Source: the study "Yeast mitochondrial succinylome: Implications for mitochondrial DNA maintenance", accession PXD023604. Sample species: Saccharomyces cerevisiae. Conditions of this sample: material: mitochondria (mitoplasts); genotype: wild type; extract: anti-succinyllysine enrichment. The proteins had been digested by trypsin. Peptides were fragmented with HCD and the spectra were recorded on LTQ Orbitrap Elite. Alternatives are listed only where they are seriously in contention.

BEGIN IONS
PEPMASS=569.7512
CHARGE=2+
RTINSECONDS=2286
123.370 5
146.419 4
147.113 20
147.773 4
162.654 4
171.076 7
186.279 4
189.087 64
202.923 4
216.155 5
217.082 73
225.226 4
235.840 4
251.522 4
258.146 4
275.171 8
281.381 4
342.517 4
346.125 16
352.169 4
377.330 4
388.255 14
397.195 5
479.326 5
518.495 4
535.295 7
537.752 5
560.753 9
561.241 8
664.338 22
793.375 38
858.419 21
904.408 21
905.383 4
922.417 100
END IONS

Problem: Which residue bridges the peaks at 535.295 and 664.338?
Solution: The residue mass of glutamate (E) is 129.043, which matches the gap of 129.043.

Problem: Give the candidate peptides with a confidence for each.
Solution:
1. SEEEEM[+15.9949]LQK [near certain]

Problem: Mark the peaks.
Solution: 147.113: y1, 275.171: y2, 388.255: y3, 535.295: y4, 664.338: y5, 793.375: y6, 397.195: y6++, 922.417: y7, 217.082: b2, 346.125: b3, 258.146: y2-NH3, 858.419: y7-CH4SO, 904.408: y7-H2O, 905.383: y7-NH3, 189.087: a2, 537.752: p-CH4SO++, 561.241: p-NH3++